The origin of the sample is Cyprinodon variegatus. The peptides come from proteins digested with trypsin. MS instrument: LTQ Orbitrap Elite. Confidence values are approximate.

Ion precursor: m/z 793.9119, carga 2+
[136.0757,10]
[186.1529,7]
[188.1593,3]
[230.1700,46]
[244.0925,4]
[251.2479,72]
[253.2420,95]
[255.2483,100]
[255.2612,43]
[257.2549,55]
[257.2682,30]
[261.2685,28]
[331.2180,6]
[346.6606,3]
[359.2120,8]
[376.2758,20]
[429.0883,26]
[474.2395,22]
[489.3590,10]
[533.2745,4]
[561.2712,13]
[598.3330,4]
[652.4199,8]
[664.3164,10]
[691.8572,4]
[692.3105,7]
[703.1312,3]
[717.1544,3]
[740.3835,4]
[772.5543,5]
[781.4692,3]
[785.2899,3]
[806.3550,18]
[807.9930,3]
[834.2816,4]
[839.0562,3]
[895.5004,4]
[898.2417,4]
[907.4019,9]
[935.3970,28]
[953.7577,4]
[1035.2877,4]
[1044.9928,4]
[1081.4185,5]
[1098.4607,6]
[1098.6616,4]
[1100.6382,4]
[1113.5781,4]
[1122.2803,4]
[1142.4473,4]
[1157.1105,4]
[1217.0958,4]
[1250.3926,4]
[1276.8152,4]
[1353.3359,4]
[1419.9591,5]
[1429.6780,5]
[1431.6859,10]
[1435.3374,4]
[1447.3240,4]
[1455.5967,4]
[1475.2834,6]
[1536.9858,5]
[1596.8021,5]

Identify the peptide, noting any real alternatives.
(tmt)-EDSMNEYIK(tmt)
Probability correct: 99%
Alternatives: none

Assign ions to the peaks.
136.08 is imm. Y, 230.17 is intact tag, 331.22 is a(1), 359.21 is b(1), 376.28 is y(1), 474.24 is b(2), 489.36 is y(2), 533.27 is a(3), 561.27 is b(3), 652.42 is y(3), 664.32 is a(4), 692.31 is b(4), 781.47 is y(4), 806.36 is b(5), 895.50 is y(5), 907.40 is a(6), 935.40 is b(6), 1098.46 is b(7), 1113.58 is y(7)

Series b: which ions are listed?
b1, b2, b3, b4, b5, b6 and b7.